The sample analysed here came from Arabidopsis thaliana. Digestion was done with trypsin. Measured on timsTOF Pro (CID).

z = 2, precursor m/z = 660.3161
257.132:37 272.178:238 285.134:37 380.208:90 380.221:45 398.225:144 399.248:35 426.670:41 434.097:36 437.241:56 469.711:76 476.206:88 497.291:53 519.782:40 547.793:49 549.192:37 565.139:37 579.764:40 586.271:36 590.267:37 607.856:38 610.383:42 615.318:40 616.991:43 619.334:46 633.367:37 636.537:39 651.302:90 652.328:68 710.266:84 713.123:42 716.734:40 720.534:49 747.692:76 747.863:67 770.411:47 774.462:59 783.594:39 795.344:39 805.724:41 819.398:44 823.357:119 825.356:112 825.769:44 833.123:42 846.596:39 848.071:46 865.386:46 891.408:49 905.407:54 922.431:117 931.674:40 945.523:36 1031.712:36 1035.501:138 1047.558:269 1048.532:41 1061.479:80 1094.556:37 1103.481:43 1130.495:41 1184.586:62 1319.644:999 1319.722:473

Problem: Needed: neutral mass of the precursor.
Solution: 1318.618 Da [(m/z − 1.00728) × 2].

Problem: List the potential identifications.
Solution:
#1 HFLVIC[Carbamidomethyl]C[Carbamidomethyl]ENK, probability 0.99

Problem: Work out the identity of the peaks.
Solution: y5 at 710.27; y6 at 823.36; y7 at 922.43; y8 at 1035.50; b2 at 285.13; b3 at 398.23; b4 at 497.29; b5 at 610.38; b6 at 770.41; y7-NH3 at 905.41; b3-H2O at 380.21; precursor-H2O++ at 651.30; precursor at 1319.64

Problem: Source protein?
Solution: Transducin/WD40 repeat-like superfamily protein (TWD40-2, F4KIH8), residues 134 to 143 (not unique: other genes encoding it, 5).